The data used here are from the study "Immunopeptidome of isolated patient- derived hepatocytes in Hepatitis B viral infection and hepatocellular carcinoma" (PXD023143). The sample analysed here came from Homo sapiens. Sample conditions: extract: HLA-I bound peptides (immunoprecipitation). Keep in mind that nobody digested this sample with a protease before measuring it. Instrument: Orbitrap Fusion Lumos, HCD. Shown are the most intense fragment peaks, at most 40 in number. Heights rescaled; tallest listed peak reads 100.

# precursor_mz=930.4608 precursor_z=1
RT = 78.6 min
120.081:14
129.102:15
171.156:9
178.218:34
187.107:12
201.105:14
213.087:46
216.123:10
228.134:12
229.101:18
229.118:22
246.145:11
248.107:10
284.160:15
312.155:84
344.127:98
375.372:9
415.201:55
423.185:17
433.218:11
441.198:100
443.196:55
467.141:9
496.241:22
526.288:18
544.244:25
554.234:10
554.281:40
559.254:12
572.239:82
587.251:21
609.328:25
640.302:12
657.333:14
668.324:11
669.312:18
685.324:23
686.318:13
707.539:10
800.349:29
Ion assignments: y2+ (246.145) | b2+ (229.101) | b3+ (344.127) | b4+ (443.196) | b5+ (572.239) | b6+ (685.324) | y2-H2O+ (228.134) | b5-H2O+ (554.234) | a2+ (201.105) | a4+ (415.201) | a5+ (544.244) | int PDV (312.155) | int PDVE (441.198) | int PDVEL (554.281) | int PDVELN (668.324)
Peptide call: MPDVELNL (very likely)
Mods: none
Formula: C40H67N9O14S
Theoretical neutral mass: 929.4528 Da
Explained intensity: 60%
Protein match: Neuroblast differentiation-associated protein AHNAK (AHNAK, Q09666)
Residues: 3417-3424
Measured neutral mass: 929.454 Da
Stretches of unproven order: M1-P2, N7-L8